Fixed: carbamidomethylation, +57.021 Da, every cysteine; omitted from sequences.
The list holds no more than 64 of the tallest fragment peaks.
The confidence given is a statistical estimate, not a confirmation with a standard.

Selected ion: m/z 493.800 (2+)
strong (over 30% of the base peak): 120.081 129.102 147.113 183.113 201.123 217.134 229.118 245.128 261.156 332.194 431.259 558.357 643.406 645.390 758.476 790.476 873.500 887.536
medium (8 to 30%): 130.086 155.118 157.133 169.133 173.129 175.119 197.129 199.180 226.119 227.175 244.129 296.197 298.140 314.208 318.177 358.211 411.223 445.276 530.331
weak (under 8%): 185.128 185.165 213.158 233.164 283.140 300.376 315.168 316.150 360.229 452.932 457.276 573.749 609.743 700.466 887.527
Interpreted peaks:
y1+ 147.113
y2+ 261.156
y3+ 332.194
y4+ 445.276
y5+ 558.357
y6+ 645.390
y7+ 758.476
y8+ 873.500
b2+ 229.118
y1-H2O+ 129.102
y1-NH3+ 130.086
y2-NH3+ 244.129
y3-NH3+ 315.168
b4-H2O+ 411.223
a2+ 201.123
a3+ 314.208
LA-CO internal 157.133
LA internal 185.128
LL-CO internal 199.180
LL internal 227.175
DLS-H2O internal 298.140
DLS internal 316.150
Possible peptides:
- IDLSLLANK (prob. 99%)
Chemical formula: C44H79N11O14; Theoretical neutral mass: 985.5808 Da; Bond coverage: 8 of 8; Source protein: Sugar phosphate phosphatase (DASC09_047250, A0AAV5QT31); Position in protein: 196-204; Measured neutral mass: 985.585 Da

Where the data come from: In terms of species, the sample is from Saccharomycopsis capsularis. Experimental condition: strain: CBS5638; material: cells; time: 3 days (vegetative growth); medium: YPD agar. Protease: trypsin. Acquired on Q Exactive. Fragment peaks have been charge-reduced to 1+ wherever their charge could be determined.